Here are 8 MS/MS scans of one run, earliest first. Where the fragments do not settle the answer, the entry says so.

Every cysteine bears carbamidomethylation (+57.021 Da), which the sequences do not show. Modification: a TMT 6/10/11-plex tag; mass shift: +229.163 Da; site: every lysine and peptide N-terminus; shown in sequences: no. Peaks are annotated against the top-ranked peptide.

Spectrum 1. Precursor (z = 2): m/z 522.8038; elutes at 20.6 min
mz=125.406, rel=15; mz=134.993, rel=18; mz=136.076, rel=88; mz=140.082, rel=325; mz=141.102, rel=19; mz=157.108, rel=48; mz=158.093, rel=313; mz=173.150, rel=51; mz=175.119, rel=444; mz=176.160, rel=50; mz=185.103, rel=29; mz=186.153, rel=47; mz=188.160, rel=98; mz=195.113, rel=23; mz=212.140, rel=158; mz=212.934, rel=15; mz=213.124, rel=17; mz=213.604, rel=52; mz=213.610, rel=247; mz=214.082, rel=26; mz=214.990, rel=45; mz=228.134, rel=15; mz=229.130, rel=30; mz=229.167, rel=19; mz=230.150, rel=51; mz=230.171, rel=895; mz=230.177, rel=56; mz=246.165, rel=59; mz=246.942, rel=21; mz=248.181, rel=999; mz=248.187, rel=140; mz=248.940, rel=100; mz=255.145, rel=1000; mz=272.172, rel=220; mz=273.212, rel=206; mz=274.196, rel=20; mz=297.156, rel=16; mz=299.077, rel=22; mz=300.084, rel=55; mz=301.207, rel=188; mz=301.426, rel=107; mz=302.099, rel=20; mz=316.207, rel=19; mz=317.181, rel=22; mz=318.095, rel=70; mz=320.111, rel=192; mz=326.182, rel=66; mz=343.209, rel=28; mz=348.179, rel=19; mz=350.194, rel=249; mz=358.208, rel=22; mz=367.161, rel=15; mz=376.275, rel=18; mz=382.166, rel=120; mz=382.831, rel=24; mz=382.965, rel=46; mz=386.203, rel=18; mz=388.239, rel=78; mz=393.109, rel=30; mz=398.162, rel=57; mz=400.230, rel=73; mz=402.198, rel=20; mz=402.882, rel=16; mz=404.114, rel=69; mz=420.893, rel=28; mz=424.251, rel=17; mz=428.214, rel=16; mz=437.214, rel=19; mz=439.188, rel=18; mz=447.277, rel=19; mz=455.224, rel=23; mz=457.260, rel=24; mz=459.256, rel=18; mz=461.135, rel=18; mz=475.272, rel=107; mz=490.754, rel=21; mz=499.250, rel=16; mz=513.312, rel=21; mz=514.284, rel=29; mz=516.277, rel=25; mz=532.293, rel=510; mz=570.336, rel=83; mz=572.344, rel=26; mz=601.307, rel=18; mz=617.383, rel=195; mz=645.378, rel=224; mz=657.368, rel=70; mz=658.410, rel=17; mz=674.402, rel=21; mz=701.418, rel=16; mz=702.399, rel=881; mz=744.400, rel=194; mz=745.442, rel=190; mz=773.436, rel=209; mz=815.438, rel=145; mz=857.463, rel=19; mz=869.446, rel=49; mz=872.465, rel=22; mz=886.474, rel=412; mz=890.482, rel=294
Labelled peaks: 175.119 y1 +R; 272.172 y2 +P; 343.209 y3 +A; 400.230 y4 +G; 513.312 y5 +L; 570.336 y6 +G; 657.368 y7 +S; 744.400 y8 +S; 301.207 b1 +A; 388.239 b2 +S; 475.272 b3 +S; 532.293 b4 +G; 645.378 b5 +L; 702.399 b6 +G; 773.436 b7 +A; 157.108 y1-H2O; 158.093 y1-NH3; 255.145 y2-NH3; 326.182 y3-NH3; 457.260 b3-H2O; 273.212 a1; 447.277 a3; 617.383 a5; 674.402 a6; 745.442 a7; 228.134 GLG internal; 230.171 cleaved tag
Potential peptides: {"ASSGLGAPR": 0.99}
Intensity explained: 54%
Observed mass: 1043.593 Da

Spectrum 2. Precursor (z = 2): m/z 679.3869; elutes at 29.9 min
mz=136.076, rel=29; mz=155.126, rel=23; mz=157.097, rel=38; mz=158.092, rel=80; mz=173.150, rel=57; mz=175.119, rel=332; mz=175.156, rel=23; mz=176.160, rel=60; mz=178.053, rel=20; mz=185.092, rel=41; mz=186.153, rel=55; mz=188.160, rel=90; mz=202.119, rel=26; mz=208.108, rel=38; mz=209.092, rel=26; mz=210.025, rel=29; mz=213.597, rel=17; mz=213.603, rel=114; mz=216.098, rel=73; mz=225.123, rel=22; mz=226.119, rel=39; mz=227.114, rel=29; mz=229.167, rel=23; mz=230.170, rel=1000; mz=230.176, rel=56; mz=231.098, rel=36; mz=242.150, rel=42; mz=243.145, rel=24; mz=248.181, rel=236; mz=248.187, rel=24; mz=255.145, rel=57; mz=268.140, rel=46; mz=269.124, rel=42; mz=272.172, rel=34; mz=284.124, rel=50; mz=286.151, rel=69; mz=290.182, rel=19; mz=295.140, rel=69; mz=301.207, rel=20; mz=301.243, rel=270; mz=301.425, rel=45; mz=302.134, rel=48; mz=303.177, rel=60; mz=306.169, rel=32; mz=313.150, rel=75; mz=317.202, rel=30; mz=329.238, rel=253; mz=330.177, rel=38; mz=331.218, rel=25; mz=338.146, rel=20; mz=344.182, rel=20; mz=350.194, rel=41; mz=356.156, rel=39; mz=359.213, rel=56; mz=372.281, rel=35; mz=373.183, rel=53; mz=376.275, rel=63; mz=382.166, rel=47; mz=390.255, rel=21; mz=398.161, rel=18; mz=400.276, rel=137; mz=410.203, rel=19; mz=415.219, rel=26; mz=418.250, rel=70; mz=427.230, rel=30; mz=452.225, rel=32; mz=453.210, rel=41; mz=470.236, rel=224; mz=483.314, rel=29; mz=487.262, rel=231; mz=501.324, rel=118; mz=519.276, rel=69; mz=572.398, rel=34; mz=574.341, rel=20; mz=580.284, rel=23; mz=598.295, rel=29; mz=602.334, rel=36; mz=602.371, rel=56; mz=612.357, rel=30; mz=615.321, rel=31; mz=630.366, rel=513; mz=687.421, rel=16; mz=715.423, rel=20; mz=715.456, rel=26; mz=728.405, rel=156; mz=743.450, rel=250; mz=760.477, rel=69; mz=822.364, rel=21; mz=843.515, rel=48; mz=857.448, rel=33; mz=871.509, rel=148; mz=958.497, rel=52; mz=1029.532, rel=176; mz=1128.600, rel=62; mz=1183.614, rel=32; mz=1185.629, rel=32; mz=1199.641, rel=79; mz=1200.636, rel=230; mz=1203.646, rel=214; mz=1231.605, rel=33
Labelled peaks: 175.119 y1 +R; 303.177 y2 +Q; 487.262 y4 +PS; 615.321 y5 +Q; 728.405 y6 +L; 857.448 y7 +E; 958.497 y8 +T; 1029.532 y9 +A; 329.238 b1 +V; 400.276 b2 +A; 501.324 b3 +T; 630.366 b4 +E; 743.450 b5 +L; 871.509 b6 +Q; 158.092 y1-NH3; 286.151 y2-NH3; 373.183 y3-NH3; 470.236 y4-NH3; 598.295 y5-NH3; 483.314 b3-H2O; 612.357 b4-H2O; 301.243 a1; 372.281 a2; 602.371 a4; 715.456 a5; 843.515 a6; 157.097 PS-CO internal; 185.092 PS internal; 216.098 SQ internal; 226.119 QP internal; 231.098 TE internal; 242.150 LQ internal; 284.124 ATE-H2O internal; 295.140 QPS-H2O internal; 302.134 ATE internal; 313.150 QPS internal; 344.182 TEL internal; 415.219 ATEL internal; 230.170 cleaved tag
Potential peptides: {"VATELQPSQR": 0.99}
Intensity explained: 63%
Observed mass: 1356.759 Da

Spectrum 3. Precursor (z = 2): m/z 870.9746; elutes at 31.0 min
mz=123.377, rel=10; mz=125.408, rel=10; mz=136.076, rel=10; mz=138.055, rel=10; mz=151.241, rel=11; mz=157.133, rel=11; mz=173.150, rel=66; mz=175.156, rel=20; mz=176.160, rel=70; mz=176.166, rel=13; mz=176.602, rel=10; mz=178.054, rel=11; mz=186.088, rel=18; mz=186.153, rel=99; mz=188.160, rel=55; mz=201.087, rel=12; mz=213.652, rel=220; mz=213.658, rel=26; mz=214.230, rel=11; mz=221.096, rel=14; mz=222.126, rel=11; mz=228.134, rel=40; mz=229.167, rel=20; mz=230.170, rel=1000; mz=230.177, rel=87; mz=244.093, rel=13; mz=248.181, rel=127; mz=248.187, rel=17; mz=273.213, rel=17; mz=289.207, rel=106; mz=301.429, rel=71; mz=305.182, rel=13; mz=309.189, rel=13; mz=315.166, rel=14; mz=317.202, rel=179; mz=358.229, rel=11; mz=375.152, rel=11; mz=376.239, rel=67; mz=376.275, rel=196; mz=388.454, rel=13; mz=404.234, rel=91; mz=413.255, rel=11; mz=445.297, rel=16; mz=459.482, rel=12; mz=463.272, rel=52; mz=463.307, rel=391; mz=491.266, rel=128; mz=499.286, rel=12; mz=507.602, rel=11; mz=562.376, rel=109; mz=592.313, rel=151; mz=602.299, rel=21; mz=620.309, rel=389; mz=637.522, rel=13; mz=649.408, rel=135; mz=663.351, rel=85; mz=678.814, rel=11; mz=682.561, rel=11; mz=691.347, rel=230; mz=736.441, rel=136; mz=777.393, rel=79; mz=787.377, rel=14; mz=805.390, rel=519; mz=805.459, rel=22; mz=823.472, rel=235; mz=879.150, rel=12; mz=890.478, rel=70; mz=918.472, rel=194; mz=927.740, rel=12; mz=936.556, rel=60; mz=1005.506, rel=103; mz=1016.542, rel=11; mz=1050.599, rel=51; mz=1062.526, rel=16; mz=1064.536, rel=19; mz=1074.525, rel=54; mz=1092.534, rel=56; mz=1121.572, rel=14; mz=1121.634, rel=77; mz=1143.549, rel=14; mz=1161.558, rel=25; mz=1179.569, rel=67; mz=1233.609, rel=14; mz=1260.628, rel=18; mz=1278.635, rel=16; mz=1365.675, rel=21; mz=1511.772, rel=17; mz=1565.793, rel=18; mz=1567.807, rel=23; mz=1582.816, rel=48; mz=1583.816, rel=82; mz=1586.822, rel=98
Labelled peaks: 376.275 y1 +K; 463.307 y2 +S; 562.376 y3 +V; 649.408 y4 +S; 736.441 y5 +S; 823.472 y6 +S; 936.556 y7 +I; 1050.599 y8 +N; 1121.634 y9 +A; 317.202 b1 +S; 404.234 b2 +S; 491.266 b3 +S; 620.309 b4 +E; 691.347 b5 +A; 805.390 b6 +N; 918.472 b7 +I; 1005.506 b8 +S; 1092.534 b9 +S; 1179.569 b10 +S; 1278.635 b11 +V; 1365.675 b12 +S; 445.297 y2-H2O; 805.459 y6-H2O; 602.299 b4-H2O; 787.377 b6-H2O; 1074.525 b9-H2O; 1161.558 b10-H2O; 1260.628 b11-H2O; 289.207 a1; 376.239 a2; 463.272 a3; 592.313 a4; 663.351 a5; 777.393 a6; 890.478 a7; 1064.536 a9; 186.088 AN internal; 201.087 EA internal; 228.134 NI internal; 315.166 NIS internal; 375.152 SSEA internal; 230.170 cleaved tag
Potential peptides: {"SSSEANISSSVSK": 0.99}
Intensity explained: 77%
Observed mass: 1739.935 Da

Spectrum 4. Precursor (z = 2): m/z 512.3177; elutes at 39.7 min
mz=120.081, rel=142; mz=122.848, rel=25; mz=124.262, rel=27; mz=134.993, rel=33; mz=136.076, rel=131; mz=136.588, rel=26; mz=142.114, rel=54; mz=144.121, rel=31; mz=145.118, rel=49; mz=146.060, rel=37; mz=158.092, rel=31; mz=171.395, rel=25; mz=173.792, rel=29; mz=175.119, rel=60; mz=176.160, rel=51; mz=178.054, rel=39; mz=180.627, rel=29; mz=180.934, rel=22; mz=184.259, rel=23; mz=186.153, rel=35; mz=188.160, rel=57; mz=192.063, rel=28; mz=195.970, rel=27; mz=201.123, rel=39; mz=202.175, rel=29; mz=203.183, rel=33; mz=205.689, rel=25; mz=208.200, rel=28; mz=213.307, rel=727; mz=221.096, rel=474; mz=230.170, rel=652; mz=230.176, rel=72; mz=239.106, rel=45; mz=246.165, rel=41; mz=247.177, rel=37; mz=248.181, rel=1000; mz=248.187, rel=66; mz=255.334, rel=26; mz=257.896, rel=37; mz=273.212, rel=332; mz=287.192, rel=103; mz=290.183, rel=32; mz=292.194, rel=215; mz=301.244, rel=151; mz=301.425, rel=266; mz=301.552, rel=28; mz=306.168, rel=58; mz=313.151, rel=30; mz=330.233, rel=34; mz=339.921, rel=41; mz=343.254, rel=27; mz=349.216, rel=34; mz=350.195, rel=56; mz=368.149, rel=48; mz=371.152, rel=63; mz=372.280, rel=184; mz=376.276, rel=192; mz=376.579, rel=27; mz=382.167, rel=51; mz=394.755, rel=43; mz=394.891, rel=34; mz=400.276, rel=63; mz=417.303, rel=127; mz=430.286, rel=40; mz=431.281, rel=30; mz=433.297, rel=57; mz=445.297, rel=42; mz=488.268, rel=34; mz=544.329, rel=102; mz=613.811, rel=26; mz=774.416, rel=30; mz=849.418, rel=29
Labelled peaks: none made
Potential peptides: none found
Observed mass: 1022.621 Da

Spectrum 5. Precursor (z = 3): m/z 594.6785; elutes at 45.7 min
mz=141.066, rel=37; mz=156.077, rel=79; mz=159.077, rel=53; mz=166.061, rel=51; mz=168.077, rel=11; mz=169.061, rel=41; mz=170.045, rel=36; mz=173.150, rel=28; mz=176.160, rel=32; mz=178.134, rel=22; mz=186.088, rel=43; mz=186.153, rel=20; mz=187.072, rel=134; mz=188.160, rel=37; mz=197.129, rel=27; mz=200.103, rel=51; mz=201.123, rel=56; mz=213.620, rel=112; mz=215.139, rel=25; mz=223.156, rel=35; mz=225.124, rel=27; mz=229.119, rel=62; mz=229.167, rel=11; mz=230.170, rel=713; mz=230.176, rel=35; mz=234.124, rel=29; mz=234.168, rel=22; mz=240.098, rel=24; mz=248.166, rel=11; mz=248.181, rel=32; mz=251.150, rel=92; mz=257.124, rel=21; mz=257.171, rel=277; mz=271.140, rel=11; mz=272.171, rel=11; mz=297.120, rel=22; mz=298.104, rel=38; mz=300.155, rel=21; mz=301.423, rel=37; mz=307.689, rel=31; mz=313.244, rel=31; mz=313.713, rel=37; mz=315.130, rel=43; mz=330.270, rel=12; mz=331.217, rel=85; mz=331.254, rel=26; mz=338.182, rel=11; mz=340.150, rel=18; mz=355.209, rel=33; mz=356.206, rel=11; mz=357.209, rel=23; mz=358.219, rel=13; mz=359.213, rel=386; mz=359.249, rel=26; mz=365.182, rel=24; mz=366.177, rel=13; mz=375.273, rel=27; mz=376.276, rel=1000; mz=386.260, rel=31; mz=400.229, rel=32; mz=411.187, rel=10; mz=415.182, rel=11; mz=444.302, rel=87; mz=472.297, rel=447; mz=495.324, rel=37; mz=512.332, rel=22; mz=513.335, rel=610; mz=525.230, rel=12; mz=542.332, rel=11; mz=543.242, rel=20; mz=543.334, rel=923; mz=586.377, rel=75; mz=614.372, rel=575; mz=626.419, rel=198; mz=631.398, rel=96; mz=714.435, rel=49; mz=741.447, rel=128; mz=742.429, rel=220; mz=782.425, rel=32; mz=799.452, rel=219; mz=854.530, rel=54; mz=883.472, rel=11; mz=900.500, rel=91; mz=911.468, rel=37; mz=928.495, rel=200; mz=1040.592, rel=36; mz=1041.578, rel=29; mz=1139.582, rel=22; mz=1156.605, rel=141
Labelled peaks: 376.276 y1 +K; 513.335 y2 +H; 257.171 y2++; 626.419 y3 +L; 313.713 y3++; 741.447 y4 +D; 854.530 y5 +L; 1040.592 y7 +GE; 359.213 b1 +E; 472.297 b2 +L; 543.334 b3 +A; 614.372 b4 +A; 742.429 b5 +Q; 799.452 b6 +G; 928.495 b7 +E; 1041.578 b8 +L; 1156.605 b9 +D; 359.249 y1-NH3; 495.324 y2-H2O; 782.425 b6-NH3; 911.468 b7-NH3; 1139.582 b9-NH3; 331.217 a1; 444.302 a2; 586.377 a4; 714.435 a5; 900.500 a7; 159.077 GE-CO internal; 169.061 GE-H2O internal; 186.088 QG internal; 187.072 GE internal; 200.103 AQ internal; 201.123 LD-CO internal; 223.156 LH-CO internal; 229.119 LD internal; 251.150 LH internal; 257.124 AQG internal; 271.140 AAQ internal; 297.120 QGE-H2O internal; 300.155 GEL internal; 315.130 QGE internal; 366.177 DLH internal; 415.182 GELD internal; 230.170 cleaved tag
Potential peptides: {"ELAAQGELDLHK": 0.99}
Intensity explained: 85%
Observed mass: 1781.014 Da

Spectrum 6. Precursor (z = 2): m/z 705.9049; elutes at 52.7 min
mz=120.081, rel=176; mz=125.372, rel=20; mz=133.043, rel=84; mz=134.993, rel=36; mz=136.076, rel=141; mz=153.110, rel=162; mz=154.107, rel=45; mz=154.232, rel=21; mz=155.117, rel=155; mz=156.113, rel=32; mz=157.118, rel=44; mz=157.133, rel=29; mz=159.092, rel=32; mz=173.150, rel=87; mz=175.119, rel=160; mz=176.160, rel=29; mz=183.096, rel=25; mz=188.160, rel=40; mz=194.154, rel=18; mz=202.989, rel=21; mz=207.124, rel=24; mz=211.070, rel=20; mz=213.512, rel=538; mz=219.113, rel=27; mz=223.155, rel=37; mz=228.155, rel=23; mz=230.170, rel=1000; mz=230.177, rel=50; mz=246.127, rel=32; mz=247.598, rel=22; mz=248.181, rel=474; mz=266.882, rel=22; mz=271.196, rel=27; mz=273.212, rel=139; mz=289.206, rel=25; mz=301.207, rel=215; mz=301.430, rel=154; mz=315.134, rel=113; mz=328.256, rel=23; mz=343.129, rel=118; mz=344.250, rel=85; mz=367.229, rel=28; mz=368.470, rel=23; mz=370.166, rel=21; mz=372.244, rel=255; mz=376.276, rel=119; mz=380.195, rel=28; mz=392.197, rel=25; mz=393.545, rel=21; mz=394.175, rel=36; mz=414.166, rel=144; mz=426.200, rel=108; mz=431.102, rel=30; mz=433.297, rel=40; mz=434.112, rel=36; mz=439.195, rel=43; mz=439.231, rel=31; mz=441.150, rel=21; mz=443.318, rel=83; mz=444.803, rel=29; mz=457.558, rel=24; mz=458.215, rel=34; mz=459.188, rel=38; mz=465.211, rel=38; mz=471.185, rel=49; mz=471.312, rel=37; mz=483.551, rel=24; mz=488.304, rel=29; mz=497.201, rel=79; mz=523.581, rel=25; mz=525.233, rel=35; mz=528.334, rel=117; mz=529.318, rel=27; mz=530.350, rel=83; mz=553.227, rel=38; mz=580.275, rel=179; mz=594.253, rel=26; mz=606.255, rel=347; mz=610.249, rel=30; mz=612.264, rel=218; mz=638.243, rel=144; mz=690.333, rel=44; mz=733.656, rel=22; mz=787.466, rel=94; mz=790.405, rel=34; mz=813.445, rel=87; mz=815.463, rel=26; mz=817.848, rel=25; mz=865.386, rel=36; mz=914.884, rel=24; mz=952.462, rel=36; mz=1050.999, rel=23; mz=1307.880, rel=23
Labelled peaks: none made
Potential peptides: no confident match
Observed mass: 1409.795 Da

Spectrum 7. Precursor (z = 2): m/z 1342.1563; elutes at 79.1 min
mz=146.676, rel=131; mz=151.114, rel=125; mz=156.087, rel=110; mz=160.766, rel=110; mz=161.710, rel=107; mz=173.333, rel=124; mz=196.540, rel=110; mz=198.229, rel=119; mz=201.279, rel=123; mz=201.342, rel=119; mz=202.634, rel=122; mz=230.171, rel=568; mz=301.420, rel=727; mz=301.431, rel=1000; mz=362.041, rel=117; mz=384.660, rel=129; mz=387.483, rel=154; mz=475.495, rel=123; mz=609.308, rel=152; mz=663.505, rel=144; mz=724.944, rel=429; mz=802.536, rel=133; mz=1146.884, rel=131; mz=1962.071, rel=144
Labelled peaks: none made
Potential peptides: unknown
Observed mass: 2682.298 Da

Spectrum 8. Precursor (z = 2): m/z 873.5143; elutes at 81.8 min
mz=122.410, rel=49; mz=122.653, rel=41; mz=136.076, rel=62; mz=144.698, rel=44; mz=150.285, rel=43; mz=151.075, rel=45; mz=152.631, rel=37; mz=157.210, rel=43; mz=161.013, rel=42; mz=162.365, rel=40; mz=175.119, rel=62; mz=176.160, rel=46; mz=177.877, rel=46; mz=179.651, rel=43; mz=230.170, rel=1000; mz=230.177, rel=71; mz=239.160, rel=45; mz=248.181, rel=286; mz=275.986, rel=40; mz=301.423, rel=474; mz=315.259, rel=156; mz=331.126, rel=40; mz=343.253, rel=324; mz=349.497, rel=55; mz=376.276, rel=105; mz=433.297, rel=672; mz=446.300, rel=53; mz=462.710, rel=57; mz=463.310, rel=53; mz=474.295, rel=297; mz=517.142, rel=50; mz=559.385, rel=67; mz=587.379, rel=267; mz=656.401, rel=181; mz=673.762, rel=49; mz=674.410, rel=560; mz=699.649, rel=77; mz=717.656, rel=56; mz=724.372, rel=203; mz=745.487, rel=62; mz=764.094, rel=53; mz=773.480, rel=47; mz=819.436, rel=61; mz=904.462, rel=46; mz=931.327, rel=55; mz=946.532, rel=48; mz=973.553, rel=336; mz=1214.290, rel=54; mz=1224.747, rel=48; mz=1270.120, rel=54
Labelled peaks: 376.276 y1 +K; 433.297 y2 +G; 973.553 y7; 343.253 b1 +L; 474.295 b2 +M; 587.379 b3 +L; 674.410 b4 +S; 773.480 b5 +V; 656.401 b4-H2O; 315.259 a1; 446.300 a2; 559.385 a3; 745.487 a5; 331.126 TND internal; 230.170 cleaved tag
Potential peptides: {"LMLSVPLTNDGK": 0.99}
Intensity explained: 62%
Observed mass: 1745.014 Da

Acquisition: The sample under study is from Mus musculus. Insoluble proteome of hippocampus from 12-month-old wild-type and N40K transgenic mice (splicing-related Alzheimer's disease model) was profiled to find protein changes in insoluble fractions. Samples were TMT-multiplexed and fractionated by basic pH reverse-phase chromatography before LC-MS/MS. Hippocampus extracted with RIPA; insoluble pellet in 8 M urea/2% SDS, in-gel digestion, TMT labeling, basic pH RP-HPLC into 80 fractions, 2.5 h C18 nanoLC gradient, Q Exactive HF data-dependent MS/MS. Sample conditions: run type: fraction series; material: hippocampus; time: 12 months of age; extract: RIPA-insoluble fraction (8 M urea, 2% SDS); tmt mix: wild type and N40K transgenic; fraction: 36. Peptides were produced with trypsin as the protease. Instrument: Q Exactive HF (fragmentation by HCD).